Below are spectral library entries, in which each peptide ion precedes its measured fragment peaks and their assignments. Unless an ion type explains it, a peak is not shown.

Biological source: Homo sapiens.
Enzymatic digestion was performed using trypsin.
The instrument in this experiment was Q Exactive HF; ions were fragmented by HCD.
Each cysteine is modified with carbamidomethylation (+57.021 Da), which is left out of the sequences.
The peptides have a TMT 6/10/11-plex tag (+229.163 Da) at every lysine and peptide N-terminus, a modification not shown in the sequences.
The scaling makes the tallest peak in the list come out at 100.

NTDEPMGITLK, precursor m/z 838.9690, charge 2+
201.106 5 internal PM-CO
229.101 5 internal PM
230.170 83 cleaved tag
286.122 9 internal PMG
316.218 10 a_1
344.213 27 b_1
372.251 3 y_5-NH3++
376.276 45 y_1
399.206 4 internal PMGI
417.266 10 a_2
445.261 10 b_2
489.360 22 y_2
500.254 3 internal PMGIT
542.277 3 b_3-H2O
543.262 6 b_3-NH3
560.288 100 b_3
590.408 34 y_3
661.336 19 a_4
689.330 42 b_4
703.492 7 y_4
760.513 16 y_5
786.383 6 b_5
830.450 3 p-NH3++
889.428 6 a_6
891.554 6 y_6
917.424 11 b_6
974.446 22 b_7
988.606 33 y_7
1059.534 8 a_8
1087.529 10 b_8
1099.639 6 y_8-H2O
1117.649 8 y_8
1170.568 5 b_9-H2O
1188.578 5 b_9
1232.680 3 y_9
1333.725 3 y_10
Probability: 99%

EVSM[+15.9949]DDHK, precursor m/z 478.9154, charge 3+
110.072 88 imm H
225.098 7 internal DH-CO
230.170 73 cleaved tag
253.093 11 internal DH
257.171 43 y_2++
305.679 7 y_3-H2O++
314.684 11 y_3++
331.218 16 a_1
359.212 46 b_1
359.249 3 y_1-NH3
363.193 3 y_4-H2O++
372.198 4 y_4++
376.275 100 y_1
430.286 16 a_2
457.582 6 p-CH4SO+++
458.281 34 b_2
513.334 30 y_2
517.318 8 a_3
527.302 15 b_3-H2O
545.313 28 b_3
628.350 8 b_4-CH4SO
743.377 27 b_5-CH4SO
858.404 31 b_6-CH4SO
913.458 3 y_6-CH4SO
Probability: 99%

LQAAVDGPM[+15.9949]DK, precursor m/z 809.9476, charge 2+
155.081 2 internal GP
200.103 2 internal QA
230.170 100 cleaved tag
271.140 3 internal QAA
315.259 22 a_1
343.254 32 b_1
376.276 57 y_1
443.318 9 a_2
471.313 40 b_2
491.303 9 y_2
514.355 10 a_3
542.350 31 b_3
574.341 3 y_3-CH4SO
585.392 7 a_4
613.387 36 b_4
671.393 11 y_4-CH4SO
684.460 9 a_5
712.456 16 b_5
728.414 59 y_5-CH4SO
777.948 22 p-CH4SO++
792.412 5 y_5
799.488 8 a_6
827.482 45 b_6
843.441 14 y_6-CH4SO
884.504 8 b_7
942.509 7 y_7-CH4SO
1013.547 7 y_8-CH4SO
1084.582 4 y_9-CH4SO
1179.620 5 b_10-CH4SO
1212.642 3 y_10-CH4SO
Probability: 99%